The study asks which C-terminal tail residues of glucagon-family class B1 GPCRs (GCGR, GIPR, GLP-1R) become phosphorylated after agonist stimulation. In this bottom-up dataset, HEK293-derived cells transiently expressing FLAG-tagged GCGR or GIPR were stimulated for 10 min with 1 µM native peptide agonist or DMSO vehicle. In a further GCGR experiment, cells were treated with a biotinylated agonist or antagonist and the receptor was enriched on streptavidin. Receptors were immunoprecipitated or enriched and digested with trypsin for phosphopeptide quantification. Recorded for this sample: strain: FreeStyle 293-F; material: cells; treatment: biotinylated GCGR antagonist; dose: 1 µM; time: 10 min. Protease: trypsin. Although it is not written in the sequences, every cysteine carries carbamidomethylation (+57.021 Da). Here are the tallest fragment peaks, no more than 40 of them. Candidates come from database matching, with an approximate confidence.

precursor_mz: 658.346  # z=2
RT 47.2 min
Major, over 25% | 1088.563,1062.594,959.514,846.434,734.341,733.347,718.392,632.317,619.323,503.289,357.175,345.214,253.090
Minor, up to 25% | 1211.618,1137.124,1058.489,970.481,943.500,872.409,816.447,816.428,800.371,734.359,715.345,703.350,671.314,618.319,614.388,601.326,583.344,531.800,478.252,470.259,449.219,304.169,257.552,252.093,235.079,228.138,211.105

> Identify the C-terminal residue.
R (arginine).

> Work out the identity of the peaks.
503.29 y4+, 618.32 y5+ +D, 733.35 y6+ +D, 846.43 y7+ +L, 959.51 y8+ +I, 1088.56 y9+ +E, 601.33 y10++ +L, 228.14 b2+ +NL, 357.18 b3+ +E, 470.26 b4+ +I, 583.34 b5+ +L, 715.35 y6-H2O+, 211.11 b2-NH3+

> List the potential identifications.
1. NLEILDDTVQR (confidence 99%)
Further peaks fit a co-eluting peptide: DHPFGFVAVPTK, 2+, precursor 657.84. Ions: 345.21 y3+, 614.39 y6+, 800.37 b7+, 970.48 b9+, 1062.59 y10+